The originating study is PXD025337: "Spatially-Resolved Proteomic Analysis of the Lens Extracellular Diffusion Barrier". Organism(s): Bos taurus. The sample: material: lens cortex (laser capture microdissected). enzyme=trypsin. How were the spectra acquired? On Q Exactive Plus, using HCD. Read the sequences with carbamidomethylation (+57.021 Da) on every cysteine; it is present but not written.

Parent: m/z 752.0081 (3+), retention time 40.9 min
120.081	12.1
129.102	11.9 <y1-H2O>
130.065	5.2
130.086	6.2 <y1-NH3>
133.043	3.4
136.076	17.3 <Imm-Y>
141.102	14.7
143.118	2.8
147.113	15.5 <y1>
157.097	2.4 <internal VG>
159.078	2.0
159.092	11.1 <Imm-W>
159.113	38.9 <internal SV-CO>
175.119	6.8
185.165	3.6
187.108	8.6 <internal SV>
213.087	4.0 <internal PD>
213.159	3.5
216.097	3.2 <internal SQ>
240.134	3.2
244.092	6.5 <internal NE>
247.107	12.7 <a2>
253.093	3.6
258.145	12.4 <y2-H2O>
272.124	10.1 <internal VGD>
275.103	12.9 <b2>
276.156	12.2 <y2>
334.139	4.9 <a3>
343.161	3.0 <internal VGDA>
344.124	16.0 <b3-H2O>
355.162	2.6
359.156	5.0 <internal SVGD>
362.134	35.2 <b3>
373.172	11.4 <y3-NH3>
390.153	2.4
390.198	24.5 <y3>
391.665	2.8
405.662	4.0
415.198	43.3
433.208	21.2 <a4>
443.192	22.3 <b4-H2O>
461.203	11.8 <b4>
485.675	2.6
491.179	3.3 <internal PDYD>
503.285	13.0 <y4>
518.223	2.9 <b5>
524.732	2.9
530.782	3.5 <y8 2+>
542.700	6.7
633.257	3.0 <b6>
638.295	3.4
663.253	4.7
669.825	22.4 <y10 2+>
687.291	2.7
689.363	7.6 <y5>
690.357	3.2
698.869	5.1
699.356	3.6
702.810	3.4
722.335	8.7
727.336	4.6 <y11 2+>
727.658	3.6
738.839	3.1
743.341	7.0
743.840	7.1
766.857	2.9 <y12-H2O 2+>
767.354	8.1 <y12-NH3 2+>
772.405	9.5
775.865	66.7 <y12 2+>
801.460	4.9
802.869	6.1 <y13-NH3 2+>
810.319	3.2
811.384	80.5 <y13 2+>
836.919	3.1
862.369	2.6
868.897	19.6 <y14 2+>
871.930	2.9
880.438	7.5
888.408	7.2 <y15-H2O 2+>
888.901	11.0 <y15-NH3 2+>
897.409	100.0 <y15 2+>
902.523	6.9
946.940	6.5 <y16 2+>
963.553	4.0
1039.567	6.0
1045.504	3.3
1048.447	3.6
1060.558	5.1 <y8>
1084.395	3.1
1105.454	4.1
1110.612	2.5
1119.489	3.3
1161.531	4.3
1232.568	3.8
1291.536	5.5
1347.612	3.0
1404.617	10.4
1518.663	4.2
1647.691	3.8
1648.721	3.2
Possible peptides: {"(-17.03)-QYSVGDAPDYDRSQWLNEK": 0.99}
Theoretical neutral mass: 2252.9974 Da | Precursor mass error: +2.2 ppm | Measured neutral mass: 2253.002 Da